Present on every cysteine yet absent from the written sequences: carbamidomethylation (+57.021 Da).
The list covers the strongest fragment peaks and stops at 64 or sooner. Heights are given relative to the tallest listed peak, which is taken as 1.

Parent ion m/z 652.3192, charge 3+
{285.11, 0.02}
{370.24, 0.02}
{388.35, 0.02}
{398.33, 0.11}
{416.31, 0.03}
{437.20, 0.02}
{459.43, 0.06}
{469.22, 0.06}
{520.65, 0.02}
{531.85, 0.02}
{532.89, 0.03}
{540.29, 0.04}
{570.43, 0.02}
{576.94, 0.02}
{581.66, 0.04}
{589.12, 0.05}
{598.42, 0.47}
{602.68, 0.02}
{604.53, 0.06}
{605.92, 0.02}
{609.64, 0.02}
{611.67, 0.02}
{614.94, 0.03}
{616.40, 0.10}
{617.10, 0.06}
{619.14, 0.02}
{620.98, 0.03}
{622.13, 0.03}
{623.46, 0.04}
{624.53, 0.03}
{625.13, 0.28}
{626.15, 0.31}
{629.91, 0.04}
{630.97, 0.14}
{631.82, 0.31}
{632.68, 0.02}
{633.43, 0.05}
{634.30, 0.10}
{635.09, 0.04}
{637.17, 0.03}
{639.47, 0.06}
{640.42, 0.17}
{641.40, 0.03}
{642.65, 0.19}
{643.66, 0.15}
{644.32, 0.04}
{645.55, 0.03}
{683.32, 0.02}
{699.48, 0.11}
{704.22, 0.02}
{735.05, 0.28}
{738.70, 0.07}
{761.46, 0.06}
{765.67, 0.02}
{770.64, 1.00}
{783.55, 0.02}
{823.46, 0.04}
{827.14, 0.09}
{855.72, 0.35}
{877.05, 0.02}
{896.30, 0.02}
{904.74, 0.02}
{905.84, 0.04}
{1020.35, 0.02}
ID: SGTGIAAM(ox)SVM(ox)RPEQIM(ox)K - moderate; SGTGIAAM(ox)SVM(ox)RP(ox)EQIMK - very low
Too few site-determining ions to place the modification firmly.
Precursor neutral mass: 1953.936 Da
Ion assignments (top candidate):
{285.11, 0.02} [?]
{370.24, 0.02} [?]
{388.35, 0.02} [?]
{398.33, 0.11} [b5-H2O]
{416.31, 0.03} [b5]
{437.20, 0.02} [?]
{459.43, 0.06} [?]
{469.22, 0.06} [b6-H2O]
{520.65, 0.02} [?]
{531.85, 0.02} [?]
{532.89, 0.03} [?]
{540.29, 0.04} [b7-H2O]
{570.43, 0.02} [?]
{576.94, 0.02} [?]
{581.66, 0.04} [?]
{589.12, 0.05} [?]
{598.42, 0.47} [?]
{602.68, 0.02} [?]
{604.53, 0.06} [?]
{605.92, 0.02} [?]
{609.64, 0.02} [?]
{611.67, 0.02} [?]
{614.94, 0.03} [?]
{616.40, 0.10} [?]
{617.10, 0.06} [?]
{619.14, 0.02} [?]
{620.98, 0.03} [?]
{622.13, 0.03} [?]
{623.46, 0.04} [?]
{624.53, 0.03} [?]
{625.13, 0.28} [?]
{626.15, 0.31} [y10(2+)]
{629.91, 0.04} [?]
{630.97, 0.14} [?]
{631.82, 0.31} [?]
{632.68, 0.02} [?]
{633.43, 0.05} [?]
{634.30, 0.10} [?]
{635.09, 0.04} [?]
{637.17, 0.03} [?]
{639.47, 0.06} [?]
{640.42, 0.17} [?]
{641.40, 0.03} [?]
{642.65, 0.19} [?]
{643.66, 0.15} [?]
{644.32, 0.04} [?]
{645.55, 0.03} [?]
{683.32, 0.02} [?]
{699.48, 0.11} [y11(2+)]
{704.22, 0.02} [?]
{735.05, 0.28} [y12(2+)]
{738.70, 0.07} [?]
{761.46, 0.06} [?]
{765.67, 0.02} [?]
{770.64, 1.00} [y13(2+)]
{783.55, 0.02} [?]
{823.46, 0.04} [?]
{827.14, 0.09} [y14(2+)]
{855.72, 0.35} [y15(2+)]
{877.05, 0.02} [?]
{896.30, 0.02} [?]
{904.74, 0.02} [?]
{905.84, 0.04} [?]
{1020.35, 0.02} [?]

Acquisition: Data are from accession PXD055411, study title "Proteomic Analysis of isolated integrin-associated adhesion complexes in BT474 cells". The material is from Homo sapiens. Sample conditions: strain: BT474; material: isolated integrin-associated adhesion complexes. Source instrument: LTQ FT. The fragment scans are low resolution (about ±0.5 m/z).